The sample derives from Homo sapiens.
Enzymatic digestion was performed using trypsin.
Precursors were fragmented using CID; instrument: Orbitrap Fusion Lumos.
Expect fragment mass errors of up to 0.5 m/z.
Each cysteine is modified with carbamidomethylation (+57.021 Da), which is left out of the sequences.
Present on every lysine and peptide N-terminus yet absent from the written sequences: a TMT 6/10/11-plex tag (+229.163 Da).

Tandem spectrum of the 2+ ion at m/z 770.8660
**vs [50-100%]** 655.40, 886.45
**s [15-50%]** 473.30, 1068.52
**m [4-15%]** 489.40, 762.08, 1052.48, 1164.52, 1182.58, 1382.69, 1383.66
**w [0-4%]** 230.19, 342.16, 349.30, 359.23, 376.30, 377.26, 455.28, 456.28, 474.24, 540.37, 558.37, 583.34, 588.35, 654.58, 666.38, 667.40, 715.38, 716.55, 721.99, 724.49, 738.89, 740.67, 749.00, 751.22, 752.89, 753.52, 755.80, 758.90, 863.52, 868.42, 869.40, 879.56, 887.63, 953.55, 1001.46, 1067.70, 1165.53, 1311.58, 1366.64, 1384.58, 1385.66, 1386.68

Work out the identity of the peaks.
349.30: a1
359.23: y3
377.26: b1
456.28: y4-NH3
473.30: y4
474.24: y4 M+1
540.37: b2
655.40: b3
762.08: p-H2O++
868.42: y8-H2O
869.40: y8-NH3
886.45: y8
887.63: y8 M+1
1001.46: y9
1068.52: b7
1182.58: b8
1366.64: b10

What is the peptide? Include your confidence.
1) FYDPSNDNPSR | 0.99